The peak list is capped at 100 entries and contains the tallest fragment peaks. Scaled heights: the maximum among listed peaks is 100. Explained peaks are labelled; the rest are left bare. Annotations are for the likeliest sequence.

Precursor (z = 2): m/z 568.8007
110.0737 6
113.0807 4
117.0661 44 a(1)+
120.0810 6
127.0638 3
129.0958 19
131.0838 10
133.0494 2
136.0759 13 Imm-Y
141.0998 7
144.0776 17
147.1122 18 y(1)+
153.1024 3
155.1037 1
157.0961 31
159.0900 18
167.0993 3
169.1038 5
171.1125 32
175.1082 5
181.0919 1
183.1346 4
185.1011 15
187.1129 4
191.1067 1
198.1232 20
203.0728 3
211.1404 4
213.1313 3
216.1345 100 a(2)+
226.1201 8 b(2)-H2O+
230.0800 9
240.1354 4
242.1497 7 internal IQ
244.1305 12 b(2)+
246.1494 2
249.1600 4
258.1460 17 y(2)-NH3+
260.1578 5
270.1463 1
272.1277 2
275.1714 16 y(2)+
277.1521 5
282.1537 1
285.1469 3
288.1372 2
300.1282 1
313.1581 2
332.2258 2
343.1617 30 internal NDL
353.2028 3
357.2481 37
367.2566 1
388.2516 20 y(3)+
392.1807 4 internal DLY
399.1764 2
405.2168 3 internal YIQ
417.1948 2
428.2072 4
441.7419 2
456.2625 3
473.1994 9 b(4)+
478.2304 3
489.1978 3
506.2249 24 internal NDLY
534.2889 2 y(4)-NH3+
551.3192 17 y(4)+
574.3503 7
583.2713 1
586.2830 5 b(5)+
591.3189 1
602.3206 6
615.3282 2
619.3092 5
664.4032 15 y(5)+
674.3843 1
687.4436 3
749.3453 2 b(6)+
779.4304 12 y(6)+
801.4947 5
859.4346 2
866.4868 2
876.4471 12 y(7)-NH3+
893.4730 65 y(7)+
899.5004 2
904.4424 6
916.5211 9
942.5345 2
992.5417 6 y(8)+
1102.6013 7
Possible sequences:
1. [Carbamidomethyl]-SVNDLYIQK | high, 90%
Formula: C50H81N13O17; Explained intensity: 54%; Protein match: Heparin cofactor 2 (SERPIND1, P05546); Location: 220-228; Protein's organism: Homo sapiens; Measured neutral mass: 1135.587 Da

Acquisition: The sample comes from Homo sapiens. Conditions of this sample: material: amniotic fluid. Proteins were subjected to digestion with trypsin. Tandem mass spectra were obtained on Orbitrap Exploris 480.